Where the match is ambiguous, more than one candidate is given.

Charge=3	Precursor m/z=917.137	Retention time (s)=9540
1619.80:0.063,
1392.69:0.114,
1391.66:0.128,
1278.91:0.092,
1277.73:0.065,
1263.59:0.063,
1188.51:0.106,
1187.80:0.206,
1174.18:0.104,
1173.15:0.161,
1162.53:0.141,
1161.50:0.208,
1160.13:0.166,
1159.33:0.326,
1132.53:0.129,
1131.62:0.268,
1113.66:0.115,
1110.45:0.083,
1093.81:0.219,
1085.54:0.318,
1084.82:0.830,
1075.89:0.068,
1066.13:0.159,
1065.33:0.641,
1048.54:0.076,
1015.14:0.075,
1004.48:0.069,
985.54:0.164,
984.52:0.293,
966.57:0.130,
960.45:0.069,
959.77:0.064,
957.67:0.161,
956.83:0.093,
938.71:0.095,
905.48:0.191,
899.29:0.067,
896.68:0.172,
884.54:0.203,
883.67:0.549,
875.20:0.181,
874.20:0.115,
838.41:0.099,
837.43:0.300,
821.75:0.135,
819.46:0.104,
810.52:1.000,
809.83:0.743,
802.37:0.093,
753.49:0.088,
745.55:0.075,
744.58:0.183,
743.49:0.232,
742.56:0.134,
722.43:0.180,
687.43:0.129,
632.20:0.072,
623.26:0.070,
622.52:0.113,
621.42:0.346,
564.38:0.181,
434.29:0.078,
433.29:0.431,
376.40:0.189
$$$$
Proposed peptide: (+229.16)-SQIMLDMLTENLFFDTGMGK(+229.16)
Certainty: 99%
PTMs: a TMT 6/10/11-plex tag on the N-terminus and a TMT 6/10/11-plex tag on K20
Elemental formula: C116[13C]8H199N25[15N]2O36S3
Taxon: Homo sapiens
Precursor neutral mass: 2748.389 Da
Residues the ladder does not order: S1-L5, D6-M7, T9-E10
Ions assigned: b17-H2O²⁺ at 1084.82 | b12²⁺ at 809.83 | b16²⁺ at 1065.33 | b13²⁺ at 883.67 | y2 at 433.29 | y4 at 621.42 | b18²⁺ at 1159.33 | y6 at 837.43 | y7 at 984.52 | y8 at 1131.62 | b17²⁺ at 1093.81 | b8 at 1161.50 | b19²⁺ at 1187.80 | y1 at 376.40 | y3 at 564.38 | y5 at 722.43 | y7+i at 985.54 | b8+i at 1162.53 | b10-H2O²⁺ at 687.43 | y8+i at 1132.53 | b10 at 1391.66 | y8-H2O at 1113.66 | b10+i at 1392.69 | y4+i at 622.52 | y6-H2O at 819.46 | y6+i at 838.41 | b5 at 802.37 | b11²⁺ at 753.49 | y2+i at 434.29 | b7 at 1048.54

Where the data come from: This one is from Homo sapiens. Protein digestion was performed with trypsin. Fragmentation by CID; spectra measured on Orbitrap Fusion Lumos. Low-resolution MS/MS; allow 0.5 m/z on fragment masses.